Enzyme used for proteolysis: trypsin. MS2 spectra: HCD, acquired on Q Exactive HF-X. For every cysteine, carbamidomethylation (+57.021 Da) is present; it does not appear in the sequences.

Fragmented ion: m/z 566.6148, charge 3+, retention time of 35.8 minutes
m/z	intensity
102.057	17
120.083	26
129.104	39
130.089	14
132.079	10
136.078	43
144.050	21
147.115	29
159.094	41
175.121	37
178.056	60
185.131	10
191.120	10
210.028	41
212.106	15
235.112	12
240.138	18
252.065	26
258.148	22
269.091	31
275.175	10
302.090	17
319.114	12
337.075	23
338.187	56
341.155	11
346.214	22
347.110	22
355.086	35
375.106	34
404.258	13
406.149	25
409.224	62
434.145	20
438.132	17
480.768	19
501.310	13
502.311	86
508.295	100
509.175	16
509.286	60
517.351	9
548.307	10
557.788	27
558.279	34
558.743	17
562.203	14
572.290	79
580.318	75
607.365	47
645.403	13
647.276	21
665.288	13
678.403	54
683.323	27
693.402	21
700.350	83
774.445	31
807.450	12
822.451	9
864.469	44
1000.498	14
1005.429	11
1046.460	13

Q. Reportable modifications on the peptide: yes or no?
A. No, there is none to report.

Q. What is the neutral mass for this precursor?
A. From (m/z − 1.00728) × 3 we get 1696.823 Da.

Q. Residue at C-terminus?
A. K, lysine.

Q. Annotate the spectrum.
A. a1+ 102.057, y1-H2O+ 129.104, y1-NH3+ 130.089, Imm-Y 136.078, y1+ 147.115, b2-H2O+ 240.138, b2+ 258.148, y2+ 275.175, y3+ 346.214, y5+ 580.318, b5-H2O+ 647.276, b5+ 665.288, y6+ 693.402, y7+ 822.451, b8+ 1005.429

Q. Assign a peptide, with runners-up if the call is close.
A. EKEDYPNEIAYAQK
Confidence: almost certain

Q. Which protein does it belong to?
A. ABC transporter permease subunit (RAK27_10385, A0AAW9JQU6, Carnobacterium maltaromaticum), residues 100 to 113.

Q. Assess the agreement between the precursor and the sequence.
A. Compared with the calculated m/z (566.6054), the error amounts to +16.6 ppm.